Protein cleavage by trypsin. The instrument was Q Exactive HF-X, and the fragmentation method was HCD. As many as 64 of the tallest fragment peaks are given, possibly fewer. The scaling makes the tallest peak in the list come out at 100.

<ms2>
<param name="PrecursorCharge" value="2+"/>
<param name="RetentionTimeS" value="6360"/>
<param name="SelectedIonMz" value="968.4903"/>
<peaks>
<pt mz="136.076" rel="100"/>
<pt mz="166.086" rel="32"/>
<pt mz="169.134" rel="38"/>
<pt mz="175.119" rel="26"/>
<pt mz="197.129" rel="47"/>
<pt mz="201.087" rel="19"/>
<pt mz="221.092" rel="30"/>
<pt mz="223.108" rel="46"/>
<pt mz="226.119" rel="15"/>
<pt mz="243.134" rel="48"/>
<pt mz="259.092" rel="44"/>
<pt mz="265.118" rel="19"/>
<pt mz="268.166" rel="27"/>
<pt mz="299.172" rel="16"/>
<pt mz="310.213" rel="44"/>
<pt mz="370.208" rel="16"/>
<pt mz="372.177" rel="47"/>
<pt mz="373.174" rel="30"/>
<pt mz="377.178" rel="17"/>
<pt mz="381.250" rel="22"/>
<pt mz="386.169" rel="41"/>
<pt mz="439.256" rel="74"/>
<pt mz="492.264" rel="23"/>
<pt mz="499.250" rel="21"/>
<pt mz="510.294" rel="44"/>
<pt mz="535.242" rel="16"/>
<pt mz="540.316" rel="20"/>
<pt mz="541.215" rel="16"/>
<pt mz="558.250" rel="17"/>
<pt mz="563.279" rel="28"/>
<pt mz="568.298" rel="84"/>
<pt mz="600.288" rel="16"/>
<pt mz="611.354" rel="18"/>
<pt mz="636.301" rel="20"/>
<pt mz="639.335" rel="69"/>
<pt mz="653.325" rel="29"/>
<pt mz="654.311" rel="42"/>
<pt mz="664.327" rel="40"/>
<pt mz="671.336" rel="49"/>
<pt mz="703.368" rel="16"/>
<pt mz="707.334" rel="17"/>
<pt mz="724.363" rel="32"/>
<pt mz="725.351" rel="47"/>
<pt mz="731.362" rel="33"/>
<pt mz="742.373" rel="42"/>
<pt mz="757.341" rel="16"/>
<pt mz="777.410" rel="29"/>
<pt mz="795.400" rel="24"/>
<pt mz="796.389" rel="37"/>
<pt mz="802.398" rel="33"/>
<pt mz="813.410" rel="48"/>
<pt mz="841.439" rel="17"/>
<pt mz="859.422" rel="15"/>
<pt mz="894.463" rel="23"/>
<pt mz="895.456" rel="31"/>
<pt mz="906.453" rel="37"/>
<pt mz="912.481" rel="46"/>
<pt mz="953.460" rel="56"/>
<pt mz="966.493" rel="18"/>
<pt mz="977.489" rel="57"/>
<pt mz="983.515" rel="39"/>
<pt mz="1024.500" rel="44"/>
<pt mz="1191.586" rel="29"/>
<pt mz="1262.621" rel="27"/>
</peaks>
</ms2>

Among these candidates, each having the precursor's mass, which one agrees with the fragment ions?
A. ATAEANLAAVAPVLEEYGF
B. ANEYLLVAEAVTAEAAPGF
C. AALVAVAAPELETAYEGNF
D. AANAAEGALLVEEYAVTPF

A, peptide ATAEANLAAVAPVLEEYGF.

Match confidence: high, 99%
Explained peaks: 136.076 Y immonium, 166.086 y1, 169.134 internal PV-CO, 197.129 internal PV, 201.087 internal AE, 221.092 internal YG, 223.108 y2, 226.119 b3-H2O, 243.134 internal LE, 259.092 internal EE, 268.166 internal VAP, 299.172 internal ANL, 310.213 internal PVL, 370.208 internal ANLA, 372.177 internal LEE, 373.174 b4, 381.250 internal APVL, 386.169 y3, 439.256 internal PVLE, 535.242 internal LEEY, 558.250 b6, 568.298 internal PVLEE, 653.325 b7-H2O, 654.311 b7-NH3, 671.336 b7, 724.363 b8-H2O, 725.351 b8-NH3, 731.362 internal PVLEEY, 742.373 b8, 757.341 y6, 795.400 b9-H2O, 796.389 b9-NH3, 813.410 b9, 894.463 b10-H2O, 895.456 b10-NH3, 912.481 b10, 953.460 y8, 966.493 b11-NH3, 983.515 b11, 1024.500 y9